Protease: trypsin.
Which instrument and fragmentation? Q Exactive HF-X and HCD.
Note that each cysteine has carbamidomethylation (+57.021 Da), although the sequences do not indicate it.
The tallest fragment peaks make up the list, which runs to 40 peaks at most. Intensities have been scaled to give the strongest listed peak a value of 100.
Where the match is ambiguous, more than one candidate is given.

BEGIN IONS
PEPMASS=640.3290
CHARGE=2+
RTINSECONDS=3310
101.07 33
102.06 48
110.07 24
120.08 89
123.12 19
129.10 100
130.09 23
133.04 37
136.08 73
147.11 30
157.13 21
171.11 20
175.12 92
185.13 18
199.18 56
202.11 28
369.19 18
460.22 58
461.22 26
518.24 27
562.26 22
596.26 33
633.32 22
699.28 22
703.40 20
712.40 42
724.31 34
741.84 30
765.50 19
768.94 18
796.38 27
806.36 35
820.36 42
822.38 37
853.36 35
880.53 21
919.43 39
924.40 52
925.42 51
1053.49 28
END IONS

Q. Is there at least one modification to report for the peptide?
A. No reportable modification.

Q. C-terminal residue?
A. Arginine [R].

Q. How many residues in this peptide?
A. 10 amino acid residues.

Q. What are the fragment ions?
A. [(175.12, "y1"), (136.08, "immonium Y"), (199.18, "a2"), (925.42, "y7"), (102.06, "immonium E"), (101.07, "immonium Q"), (1053.49, "y8"), (796.38, "y6"), (518.24, "y8-H2O²⁺"), (633.32, "y5")]

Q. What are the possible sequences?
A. LLQEYTDIER
Reliability: 0.99